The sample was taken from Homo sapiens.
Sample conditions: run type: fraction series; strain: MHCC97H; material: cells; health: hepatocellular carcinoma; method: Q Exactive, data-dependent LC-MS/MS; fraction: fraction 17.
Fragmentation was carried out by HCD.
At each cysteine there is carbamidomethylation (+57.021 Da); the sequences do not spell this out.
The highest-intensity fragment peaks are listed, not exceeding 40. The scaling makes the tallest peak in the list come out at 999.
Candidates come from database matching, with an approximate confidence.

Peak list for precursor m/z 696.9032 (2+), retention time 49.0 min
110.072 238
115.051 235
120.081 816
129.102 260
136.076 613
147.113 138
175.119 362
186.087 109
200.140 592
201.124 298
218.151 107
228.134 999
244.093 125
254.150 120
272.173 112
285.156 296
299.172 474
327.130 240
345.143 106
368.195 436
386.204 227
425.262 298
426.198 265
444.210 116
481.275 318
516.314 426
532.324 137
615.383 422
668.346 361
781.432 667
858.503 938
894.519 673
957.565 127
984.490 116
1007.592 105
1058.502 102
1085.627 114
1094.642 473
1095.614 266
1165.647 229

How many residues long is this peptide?
The peptide has 12 residues.

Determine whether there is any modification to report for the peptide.
Yes. The peptide carries the following: carbamylation on the N-terminus.

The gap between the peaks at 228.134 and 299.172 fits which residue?
Gap 71.038: alanine (A), residue mass 71.037.

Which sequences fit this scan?
#1 (carb)-ALASILLQDHIR, very high, 99%

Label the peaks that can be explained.
175.119 = y1, 425.262 = y3, 668.346 = y5, 781.432 = y6, 894.519 = y7, 1007.592 = y8, 1094.642 = y9, 115.051 = b1, 228.134 = b2, 299.172 = b3, 386.204 = b4, 368.195 = b4-H2O, 481.275 = b5-H2O, 200.140 = a2, 201.124 = SI internal, 244.093 = QD internal, 110.072 = immonium H

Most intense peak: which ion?
m/z 228.134 is due to b2, that is, the first 2 residues (AL), charge 1+.

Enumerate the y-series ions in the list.
y1, y3, y5, y6, y7, y8 and y9.

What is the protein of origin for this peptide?
Atlastin-3 (ATL3, Q6DD88), residues 45 to 56.